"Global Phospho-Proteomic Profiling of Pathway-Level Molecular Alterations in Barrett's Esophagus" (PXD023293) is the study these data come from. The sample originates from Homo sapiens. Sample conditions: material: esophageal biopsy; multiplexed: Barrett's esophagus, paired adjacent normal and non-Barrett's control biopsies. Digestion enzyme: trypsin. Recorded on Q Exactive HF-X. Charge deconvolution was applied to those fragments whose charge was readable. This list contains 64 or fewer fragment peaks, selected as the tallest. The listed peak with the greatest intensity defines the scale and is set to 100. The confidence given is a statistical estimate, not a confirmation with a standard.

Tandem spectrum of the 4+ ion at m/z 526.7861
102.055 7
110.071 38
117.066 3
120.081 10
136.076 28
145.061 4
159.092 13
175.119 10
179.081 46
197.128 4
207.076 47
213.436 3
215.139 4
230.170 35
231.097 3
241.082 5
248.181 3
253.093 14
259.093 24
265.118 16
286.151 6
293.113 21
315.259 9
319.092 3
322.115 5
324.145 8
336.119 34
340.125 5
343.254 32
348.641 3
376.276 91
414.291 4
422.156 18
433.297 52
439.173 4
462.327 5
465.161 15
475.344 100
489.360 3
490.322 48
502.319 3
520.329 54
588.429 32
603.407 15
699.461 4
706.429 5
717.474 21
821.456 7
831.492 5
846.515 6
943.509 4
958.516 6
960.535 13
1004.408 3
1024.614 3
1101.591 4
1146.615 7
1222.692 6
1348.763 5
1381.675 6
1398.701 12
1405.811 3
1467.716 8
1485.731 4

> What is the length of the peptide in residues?
Residues: 14.

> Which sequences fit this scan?
(tmt)-IFINNEWHDSVSGK(tmt)
Match confidence: confident, 99%

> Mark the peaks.
102.055: immonium E | 110.071: immonium H | 117.066: int. SG-CO | 120.081: immonium F | 145.061: int. SG | 159.092: immonium W | 230.170: whole tag | 253.093: int. HD | 315.259: a1+ | 322.115: int. HDS-H2O | 324.145: int. WH | 340.125: int. HDS | 343.254: b1+ | 376.276: y1+ | 433.297: y2+ | 439.173: int. WHD | 462.327: a2+ | 490.322: b2+ | 502.319: y3-H2O+ | 520.329: y3+ | 603.407: b3+ | 706.429: y5+ | 821.456: y6+ | 831.492: b5+ | 943.509: b6-NH3+ | 958.516: y7+ | 960.535: b6+ | 1146.615: b7+ | 1381.675: b9-NH3+ | 1398.701: b9+ | 1467.716: b10-H2O+ | 1485.731: b10+